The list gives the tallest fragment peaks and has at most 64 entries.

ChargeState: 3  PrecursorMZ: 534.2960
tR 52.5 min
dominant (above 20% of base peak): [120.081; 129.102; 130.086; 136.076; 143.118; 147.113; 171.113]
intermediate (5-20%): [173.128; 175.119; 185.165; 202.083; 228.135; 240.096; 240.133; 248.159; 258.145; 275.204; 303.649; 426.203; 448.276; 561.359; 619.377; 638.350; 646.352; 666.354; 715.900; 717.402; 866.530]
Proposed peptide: GIVGAVSEHLTFDKK
Reliability: 0.90
Molecular formula: C72H117N19O22; Precursor mass error: +2.6 ppm; Share of listed intensity explained: 69%; Bond coverage: 5 of 14; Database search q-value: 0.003; Protein: Chromosome partition protein Smc (smc, A0AAX1K2Y6); Measured neutral mass: 1599.866 Da
Marked peaks:
147.11: y1
275.20: y2
638.35: y5
666.35: y12^2+
715.90: y13^2+
171.11: b2
129.10: y1-H2O
130.09: y1-NH3
143.12: a2
228.14: int VGA
240.13: int AVS-H2O
258.15: int AVS
120.08: Imm-F

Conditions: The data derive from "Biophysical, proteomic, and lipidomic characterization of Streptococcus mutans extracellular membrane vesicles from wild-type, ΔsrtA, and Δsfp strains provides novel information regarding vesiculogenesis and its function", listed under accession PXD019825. Sample species: Streptococcus mutans serotype C. Sample details: material: cytoplasmic membrane; medium: Terleckyj defined medium; genotype: srtA deletion. The digesting enzyme was trypsin. The data come from Q Exactive HF.